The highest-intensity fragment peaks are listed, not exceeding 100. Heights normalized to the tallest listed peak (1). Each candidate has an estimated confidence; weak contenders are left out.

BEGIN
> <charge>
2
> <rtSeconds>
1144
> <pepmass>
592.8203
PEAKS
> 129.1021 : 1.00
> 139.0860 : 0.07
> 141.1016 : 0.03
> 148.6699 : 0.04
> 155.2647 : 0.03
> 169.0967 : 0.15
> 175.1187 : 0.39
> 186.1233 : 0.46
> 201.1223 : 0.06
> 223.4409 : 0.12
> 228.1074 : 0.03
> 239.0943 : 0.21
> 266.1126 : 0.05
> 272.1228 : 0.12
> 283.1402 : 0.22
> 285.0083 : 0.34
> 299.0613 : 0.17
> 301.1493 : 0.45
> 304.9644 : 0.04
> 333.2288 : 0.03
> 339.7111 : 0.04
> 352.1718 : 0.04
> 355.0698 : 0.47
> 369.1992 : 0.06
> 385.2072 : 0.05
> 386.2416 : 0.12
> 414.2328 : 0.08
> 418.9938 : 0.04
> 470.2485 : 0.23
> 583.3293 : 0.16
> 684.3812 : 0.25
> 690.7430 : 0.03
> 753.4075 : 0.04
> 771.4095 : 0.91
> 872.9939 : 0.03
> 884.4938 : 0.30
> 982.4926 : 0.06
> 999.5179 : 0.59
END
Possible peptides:
#1 GKDISTITGHR (0.99)
Modified residues: none; Precursor mass error: -4.1 ppm; Matched intensity: 60%; From protein: Remodeling and spacing factor 1 (Rsf1, E9PWW9); Position in protein: 1052-1062; Species: Mus musculus; Observed mass: 1183.626 Da
Peak annotations: 169.10: b2-NH3 | 175.12: y1 | 186.12: b2 | 201.12: int. IS | 283.14: b3-H2O | 301.15: b3 | 352.17: y3-NH3 | 369.20: y3 | 386.24: a4 | 414.23: b4 | 470.25: y4 | 583.33: y5 | 684.38: y6 | 771.41: y7 | 884.49: y8 | 982.49: y9-NH3 | 999.52: y9

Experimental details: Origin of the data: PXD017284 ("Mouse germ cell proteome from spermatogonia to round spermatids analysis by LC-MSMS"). Sample origin: Mus musculus. Conditions of this sample: material: male germ cells; fraction: fraction 3. Digestion protease: trypsin. The measurements used Q Exactive HF as the mass spectrometer and HCD for fragmentation.